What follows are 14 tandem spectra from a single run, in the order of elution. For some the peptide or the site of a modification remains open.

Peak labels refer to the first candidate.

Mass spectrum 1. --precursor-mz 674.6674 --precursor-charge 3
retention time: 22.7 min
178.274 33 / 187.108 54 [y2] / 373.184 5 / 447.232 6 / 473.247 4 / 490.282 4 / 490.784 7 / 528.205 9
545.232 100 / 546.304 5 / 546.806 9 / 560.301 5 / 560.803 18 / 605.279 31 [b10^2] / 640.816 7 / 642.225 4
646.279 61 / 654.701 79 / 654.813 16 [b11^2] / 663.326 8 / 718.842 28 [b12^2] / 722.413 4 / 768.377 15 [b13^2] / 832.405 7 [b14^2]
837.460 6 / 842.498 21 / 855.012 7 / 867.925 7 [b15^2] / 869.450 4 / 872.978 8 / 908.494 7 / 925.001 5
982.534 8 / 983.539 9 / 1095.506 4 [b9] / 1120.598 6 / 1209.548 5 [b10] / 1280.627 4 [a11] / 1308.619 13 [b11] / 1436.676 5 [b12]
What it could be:
1. LHERVDSEENVQVQATPA: 90%

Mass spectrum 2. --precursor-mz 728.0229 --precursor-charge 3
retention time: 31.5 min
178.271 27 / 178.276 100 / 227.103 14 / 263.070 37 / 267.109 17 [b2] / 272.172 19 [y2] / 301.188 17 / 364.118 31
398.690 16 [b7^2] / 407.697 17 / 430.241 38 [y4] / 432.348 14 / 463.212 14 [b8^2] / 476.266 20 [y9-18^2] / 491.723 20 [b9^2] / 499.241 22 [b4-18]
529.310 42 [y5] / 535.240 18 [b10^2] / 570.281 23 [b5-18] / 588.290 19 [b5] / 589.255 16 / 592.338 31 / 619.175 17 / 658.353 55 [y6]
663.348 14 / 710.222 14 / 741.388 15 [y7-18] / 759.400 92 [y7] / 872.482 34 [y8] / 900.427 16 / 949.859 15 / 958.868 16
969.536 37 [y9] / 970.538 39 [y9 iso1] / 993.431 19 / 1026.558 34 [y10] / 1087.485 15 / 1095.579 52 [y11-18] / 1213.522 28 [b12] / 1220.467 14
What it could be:
1. EHLHAPE[Dehydrated]EGSSGPLTEVGTPR: 45%
2. EHLHAPEE[Dehydrated]GSSGPLTEVGTPR: 40%
The site of the modification is ambiguous.

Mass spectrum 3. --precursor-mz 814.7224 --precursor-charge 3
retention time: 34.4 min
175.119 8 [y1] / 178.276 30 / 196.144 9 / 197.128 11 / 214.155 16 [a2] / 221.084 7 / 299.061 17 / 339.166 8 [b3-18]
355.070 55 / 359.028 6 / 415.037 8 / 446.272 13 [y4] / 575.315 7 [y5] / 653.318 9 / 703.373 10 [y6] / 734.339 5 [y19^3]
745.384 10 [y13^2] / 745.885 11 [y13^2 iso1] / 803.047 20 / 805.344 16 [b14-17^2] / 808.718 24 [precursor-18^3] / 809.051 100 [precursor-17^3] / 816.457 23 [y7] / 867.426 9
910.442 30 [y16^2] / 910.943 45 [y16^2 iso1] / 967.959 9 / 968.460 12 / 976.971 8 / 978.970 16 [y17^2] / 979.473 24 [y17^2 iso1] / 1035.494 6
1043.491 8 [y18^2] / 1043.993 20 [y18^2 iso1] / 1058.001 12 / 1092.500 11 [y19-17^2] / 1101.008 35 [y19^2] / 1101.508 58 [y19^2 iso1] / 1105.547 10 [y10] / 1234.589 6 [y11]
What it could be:
1. QIN[Deamidated]EHSQDRVESSDIQEALSR: 60%
2. QINEHSQ[Deamidated]DRVESSDIQEALSR: 35%
The site of the modification is ambiguous.

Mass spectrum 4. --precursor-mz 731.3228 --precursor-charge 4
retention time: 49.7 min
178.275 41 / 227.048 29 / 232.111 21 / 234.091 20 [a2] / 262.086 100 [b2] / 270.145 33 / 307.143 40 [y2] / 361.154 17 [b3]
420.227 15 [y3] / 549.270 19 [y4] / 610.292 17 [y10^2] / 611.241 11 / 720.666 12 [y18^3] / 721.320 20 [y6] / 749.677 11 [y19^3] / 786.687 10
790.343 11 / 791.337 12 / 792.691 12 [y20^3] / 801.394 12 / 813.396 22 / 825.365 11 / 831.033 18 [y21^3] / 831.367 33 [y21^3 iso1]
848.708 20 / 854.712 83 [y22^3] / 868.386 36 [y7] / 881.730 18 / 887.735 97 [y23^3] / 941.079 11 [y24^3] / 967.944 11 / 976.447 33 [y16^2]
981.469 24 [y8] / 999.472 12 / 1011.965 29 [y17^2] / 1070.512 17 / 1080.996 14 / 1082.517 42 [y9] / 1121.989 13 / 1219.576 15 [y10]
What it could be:
1. TC[Carbamidomethyl]VADESHAGC[Carbamidomethyl]EK[Carboxymethyl]SLHTLFGDELC[Carbamidomethyl]K: 70%

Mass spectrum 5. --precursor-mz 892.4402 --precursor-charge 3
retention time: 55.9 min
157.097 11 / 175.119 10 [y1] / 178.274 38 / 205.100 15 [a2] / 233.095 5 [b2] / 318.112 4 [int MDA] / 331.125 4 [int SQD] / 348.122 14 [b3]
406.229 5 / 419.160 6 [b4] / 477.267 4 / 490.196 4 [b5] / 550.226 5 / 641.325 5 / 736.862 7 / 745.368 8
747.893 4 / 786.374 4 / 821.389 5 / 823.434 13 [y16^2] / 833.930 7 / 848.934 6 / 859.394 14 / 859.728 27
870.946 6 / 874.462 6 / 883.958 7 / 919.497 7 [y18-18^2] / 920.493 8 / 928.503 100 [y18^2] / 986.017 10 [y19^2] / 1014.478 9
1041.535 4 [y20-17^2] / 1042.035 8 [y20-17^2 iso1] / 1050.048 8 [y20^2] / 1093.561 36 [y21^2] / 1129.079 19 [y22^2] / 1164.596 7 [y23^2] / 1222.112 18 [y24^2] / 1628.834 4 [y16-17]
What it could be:
1. TMDAASQDPIGGLNQASGTSLSEIRR: 90%

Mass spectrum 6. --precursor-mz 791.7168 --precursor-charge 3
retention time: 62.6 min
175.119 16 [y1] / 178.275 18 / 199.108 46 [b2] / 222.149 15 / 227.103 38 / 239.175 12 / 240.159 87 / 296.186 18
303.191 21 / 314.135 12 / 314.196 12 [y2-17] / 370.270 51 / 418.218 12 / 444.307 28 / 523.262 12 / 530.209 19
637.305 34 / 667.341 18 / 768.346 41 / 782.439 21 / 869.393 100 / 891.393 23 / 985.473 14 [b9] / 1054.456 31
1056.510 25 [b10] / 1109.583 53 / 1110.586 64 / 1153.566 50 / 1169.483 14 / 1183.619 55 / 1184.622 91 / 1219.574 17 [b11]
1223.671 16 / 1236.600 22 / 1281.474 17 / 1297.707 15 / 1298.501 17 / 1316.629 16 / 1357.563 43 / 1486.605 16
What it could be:
1. TPFSHSTINAYKTMN[Deamidated]NSFRR: 40%
2. TPFSHSTINAYKTMNN[Deamidated]SFRR: 40%

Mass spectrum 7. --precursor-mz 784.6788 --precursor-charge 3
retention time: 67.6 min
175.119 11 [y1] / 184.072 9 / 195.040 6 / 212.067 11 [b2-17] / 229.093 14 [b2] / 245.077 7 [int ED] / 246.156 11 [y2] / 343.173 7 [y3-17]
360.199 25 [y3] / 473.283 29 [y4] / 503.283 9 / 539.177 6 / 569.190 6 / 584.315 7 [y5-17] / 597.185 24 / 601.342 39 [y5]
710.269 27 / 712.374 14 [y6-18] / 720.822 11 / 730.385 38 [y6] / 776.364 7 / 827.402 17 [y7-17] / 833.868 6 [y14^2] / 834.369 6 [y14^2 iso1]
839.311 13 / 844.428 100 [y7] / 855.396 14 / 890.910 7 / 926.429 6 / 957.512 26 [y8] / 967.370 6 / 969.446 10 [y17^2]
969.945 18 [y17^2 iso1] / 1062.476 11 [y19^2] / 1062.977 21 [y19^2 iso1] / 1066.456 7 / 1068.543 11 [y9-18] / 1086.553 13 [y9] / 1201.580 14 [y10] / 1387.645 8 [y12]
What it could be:
1. NNGESAIEQGEDEINEQLNAR plus a sodium ion in place of a proton (+21.982 Da), site not determined: 90%

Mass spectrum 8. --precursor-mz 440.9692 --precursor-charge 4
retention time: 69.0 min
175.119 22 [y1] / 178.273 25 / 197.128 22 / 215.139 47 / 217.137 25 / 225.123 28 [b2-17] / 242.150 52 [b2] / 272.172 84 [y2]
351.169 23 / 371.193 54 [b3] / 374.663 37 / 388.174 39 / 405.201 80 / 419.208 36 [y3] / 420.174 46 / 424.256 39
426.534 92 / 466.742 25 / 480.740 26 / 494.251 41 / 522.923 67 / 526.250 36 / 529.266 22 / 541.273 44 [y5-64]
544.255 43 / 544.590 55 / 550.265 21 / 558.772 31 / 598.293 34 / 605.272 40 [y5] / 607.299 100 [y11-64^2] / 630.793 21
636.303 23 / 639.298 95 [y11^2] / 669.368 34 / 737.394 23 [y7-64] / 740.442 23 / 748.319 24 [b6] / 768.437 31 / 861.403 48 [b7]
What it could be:
1. LQEIPELVPVGEM[Oxidation]PR plus a calcium ion in place of two protons (+37.947 Da), site not determined: 90%

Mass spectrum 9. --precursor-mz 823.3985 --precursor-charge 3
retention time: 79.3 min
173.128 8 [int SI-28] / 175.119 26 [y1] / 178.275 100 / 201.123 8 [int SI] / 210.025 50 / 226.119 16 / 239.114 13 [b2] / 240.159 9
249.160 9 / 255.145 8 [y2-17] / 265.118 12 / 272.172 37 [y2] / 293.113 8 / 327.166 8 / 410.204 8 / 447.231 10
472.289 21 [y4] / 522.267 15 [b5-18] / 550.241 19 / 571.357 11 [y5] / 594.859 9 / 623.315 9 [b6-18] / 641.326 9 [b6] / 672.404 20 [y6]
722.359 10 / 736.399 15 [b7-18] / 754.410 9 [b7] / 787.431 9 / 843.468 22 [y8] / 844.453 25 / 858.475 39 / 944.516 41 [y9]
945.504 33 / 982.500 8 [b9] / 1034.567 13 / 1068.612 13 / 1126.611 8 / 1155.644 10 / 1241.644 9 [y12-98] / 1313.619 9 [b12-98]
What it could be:
1. HTTSITINNFN[Deamidated]S[Phospho]ITGNTVSLPR: 60%
2. HTTSITINNFNS[Phospho]ITGN[Deamidated]TVSLPR: 30%

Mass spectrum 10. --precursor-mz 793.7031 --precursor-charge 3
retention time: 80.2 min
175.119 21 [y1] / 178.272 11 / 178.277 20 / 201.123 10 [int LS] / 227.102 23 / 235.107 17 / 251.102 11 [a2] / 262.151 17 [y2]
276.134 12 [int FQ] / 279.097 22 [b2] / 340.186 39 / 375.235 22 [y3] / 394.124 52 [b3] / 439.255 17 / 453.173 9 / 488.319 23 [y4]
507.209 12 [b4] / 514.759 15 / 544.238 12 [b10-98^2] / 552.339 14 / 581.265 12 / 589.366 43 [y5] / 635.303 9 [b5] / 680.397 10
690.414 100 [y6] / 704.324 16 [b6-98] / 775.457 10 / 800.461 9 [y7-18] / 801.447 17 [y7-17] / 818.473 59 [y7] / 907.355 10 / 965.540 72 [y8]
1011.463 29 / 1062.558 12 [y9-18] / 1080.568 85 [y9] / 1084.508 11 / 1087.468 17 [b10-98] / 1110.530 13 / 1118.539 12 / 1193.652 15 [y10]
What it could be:
1. YDDLKS[Phospho]PGDNIDFQTTILSR selected as M+1: 99%

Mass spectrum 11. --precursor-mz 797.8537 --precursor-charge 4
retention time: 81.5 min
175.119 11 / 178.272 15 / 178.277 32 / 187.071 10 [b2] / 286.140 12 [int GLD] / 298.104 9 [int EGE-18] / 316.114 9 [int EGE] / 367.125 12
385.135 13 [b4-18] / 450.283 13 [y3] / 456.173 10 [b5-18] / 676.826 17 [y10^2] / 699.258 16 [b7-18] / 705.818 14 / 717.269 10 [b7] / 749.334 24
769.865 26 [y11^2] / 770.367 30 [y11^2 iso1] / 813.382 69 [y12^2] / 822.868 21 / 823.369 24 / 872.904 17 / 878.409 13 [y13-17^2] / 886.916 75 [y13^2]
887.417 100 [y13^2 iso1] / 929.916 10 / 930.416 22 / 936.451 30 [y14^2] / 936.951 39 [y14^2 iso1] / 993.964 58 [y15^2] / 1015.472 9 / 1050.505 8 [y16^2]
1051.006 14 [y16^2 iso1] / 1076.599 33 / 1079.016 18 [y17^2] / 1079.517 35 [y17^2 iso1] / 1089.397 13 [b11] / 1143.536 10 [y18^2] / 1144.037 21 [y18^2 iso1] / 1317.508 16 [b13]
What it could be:
1. EGN[Deamidated]TANEGEEGLDVFSWTEEEEREFRK: 85%

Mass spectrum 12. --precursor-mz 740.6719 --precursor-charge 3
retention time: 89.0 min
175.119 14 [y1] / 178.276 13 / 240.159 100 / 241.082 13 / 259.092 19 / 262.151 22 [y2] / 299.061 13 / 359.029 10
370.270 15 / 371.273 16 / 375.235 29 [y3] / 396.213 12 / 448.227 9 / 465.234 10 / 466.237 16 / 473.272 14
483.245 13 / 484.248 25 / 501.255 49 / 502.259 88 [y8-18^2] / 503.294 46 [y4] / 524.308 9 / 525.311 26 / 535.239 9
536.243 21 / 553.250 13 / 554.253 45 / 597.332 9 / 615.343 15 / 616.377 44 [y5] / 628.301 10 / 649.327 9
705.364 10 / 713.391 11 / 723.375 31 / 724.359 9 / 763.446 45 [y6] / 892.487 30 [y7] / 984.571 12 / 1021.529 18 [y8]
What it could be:
1. SVTM[Oxidation]FTEEEEEEFLQLSR: 90%

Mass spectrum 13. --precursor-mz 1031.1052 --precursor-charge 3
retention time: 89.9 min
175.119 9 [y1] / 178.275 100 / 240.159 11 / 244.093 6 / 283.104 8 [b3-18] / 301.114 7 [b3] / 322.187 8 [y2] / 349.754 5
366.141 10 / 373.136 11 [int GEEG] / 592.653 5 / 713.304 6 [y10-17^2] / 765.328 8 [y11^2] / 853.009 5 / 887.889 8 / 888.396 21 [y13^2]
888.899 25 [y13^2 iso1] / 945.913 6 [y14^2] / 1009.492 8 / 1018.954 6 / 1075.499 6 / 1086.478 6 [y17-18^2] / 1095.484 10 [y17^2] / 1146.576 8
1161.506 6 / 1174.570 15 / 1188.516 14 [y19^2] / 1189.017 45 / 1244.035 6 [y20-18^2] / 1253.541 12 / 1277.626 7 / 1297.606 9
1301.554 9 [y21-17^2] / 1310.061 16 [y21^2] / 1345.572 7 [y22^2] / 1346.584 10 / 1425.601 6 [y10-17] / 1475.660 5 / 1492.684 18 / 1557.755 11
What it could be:
1. EGNTANEGEEGLDVFSW[Dioxidation]TEEEEREFR: 35%

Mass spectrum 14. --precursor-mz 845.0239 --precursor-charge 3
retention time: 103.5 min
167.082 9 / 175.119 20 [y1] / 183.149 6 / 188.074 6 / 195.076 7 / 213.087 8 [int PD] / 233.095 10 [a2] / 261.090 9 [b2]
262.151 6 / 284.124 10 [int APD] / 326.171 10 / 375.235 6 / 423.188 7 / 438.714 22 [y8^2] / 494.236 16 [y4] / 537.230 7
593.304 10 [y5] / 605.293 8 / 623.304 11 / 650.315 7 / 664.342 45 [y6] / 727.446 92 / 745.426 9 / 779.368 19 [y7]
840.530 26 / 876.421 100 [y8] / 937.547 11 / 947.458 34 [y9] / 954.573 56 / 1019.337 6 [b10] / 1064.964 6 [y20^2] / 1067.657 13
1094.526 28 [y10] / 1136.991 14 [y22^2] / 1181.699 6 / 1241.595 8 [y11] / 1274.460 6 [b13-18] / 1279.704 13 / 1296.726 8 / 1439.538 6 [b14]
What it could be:
1. MEGSTGFDGDATTFFAPDAVFGDR, carrying a sodium ion in place of a proton (+21.982 Da) at an undetermined site: 90%

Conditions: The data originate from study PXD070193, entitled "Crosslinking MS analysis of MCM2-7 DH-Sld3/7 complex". Sample origin: Saccharomyces cerevisiae. Digestion was done with trypsin. The spectra were recorded on Orbitrap Fusion Lumos.